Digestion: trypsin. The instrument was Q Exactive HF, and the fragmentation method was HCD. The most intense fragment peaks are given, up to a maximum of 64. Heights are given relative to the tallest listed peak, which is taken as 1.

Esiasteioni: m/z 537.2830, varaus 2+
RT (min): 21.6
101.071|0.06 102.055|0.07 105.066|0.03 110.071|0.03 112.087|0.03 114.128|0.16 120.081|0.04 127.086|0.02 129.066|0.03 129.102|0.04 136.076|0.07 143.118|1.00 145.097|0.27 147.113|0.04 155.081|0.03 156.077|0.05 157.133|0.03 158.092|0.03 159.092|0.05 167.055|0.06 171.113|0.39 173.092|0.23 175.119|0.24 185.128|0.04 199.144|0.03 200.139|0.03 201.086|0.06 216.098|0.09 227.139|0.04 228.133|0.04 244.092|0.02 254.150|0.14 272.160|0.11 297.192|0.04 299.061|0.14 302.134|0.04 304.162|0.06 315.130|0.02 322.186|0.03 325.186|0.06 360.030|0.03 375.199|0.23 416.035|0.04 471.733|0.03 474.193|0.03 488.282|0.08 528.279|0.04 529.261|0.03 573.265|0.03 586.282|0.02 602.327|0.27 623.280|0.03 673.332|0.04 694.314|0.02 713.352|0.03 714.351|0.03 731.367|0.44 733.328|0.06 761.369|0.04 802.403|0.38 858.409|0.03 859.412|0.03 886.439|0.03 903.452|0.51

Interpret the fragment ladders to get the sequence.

Converting the precursor at m/z 537.2830 (2+) to neutral mass gives 1072.551 Da.

Stepping through the y ions from the C-terminus, beginning from water plus a proton (19.018):
y1 175.119: +156.101 = R
y2 304.162: +129.043 = E
y3 375.199: +71.037 = A
y4 488.282: +113.083 = L/I
y5 602.327: +114.045 = N
y6 731.367: +129.040 = E
y7 802.403: +71.036 = A
y8 903.452: +101.049 = T
Last y ion to MH+: 170.11 = a gap consistent with A + V, or G + L/I

b fragments, read from the N-terminus, starting with one proton (1.007):
b2 171.113: +170.106 = a gap consistent with A + V, or G + L/I
b3 272.160: +101.047 = T
b 586.282: +314.122 = a gap consistent with Q + W

Together the steps give [170.106]TAENLAER, with each open stretch written as its mass. Leu and Ile weigh the same, so both are written L.

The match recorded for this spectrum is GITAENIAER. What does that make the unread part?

170.106 = GI (calculated 170.106)
Peptide mass: 1072.551 Da (calculated).

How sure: 0.99
Peak labels: y1 at 175.119, y2 at 304.162, y3 at 375.199, y4 at 488.282, y5 at 602.327, y6 at 731.367, y7 at 802.403, y8 at 903.452, b2 at 171.113, b3 at 272.160, b6 at 586.282, y1-NH3 at 158.092, y6-H2O at 713.352, b3-H2O at 254.150, b4-H2O at 325.186, a2 at 143.118, p-H2O²⁺ at 528.279, TA-CO internal at 145.097, TA-H2O internal at 155.081, IA-CO internal at 157.133, TA internal at 173.092, IA internal at 185.128, NI-CO internal at 200.139, AE internal at 201.086, EN-CO internal at 216.098, NI internal at 228.133, EN internal at 244.092, TAE internal at 302.134, AEN internal at 315.130, immonium E at 102.055, immonium R-NH3 at 112.087